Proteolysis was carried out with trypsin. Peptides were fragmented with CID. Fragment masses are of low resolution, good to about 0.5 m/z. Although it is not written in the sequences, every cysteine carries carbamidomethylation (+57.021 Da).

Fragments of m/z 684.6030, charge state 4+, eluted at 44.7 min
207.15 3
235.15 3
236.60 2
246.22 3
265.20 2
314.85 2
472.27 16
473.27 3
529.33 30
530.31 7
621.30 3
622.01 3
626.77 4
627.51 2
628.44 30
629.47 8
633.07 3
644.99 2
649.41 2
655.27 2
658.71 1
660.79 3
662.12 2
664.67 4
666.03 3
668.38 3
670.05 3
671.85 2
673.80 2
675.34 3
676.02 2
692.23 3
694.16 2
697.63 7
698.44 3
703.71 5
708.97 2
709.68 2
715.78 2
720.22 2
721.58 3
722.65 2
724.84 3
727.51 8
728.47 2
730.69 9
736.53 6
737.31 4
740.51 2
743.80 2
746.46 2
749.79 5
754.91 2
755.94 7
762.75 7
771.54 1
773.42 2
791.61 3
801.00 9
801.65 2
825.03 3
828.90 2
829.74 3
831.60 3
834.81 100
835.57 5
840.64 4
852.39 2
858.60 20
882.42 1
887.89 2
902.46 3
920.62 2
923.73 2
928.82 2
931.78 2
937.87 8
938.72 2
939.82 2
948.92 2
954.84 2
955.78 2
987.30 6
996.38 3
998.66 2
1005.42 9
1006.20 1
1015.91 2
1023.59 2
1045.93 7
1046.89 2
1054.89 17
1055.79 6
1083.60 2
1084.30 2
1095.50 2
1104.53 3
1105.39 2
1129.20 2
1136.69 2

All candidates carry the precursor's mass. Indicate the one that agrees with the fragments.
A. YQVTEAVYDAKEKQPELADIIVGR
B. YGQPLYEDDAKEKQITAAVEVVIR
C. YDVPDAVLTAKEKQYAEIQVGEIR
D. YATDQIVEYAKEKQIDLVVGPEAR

Answer: D
Counting the matched b and y ions gives 12 for A, 6 for B, 11 for C and 30 for D.

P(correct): 99%
Peak identities: 207.15 (a2); 235.15 (b2); 246.22 (y2); 472.27 (y4); 473.27 (y4 iso1); 529.33 (y5); 530.31 (y5 iso1); 628.44 (y6); 629.47 (y6 iso1); 675.34 (b6-NH3); 727.51 (y7); 728.47 (y7 iso1); 801.00 (y21³⁺); 834.81 (b14²⁺ or y22³⁺); 840.64 (y8); 858.60 (y23³⁺); 902.46 (b8-H2O); 920.62 (b8); 1005.42 (b17²⁺); 1054.89 (b18²⁺); 1083.60 (b9)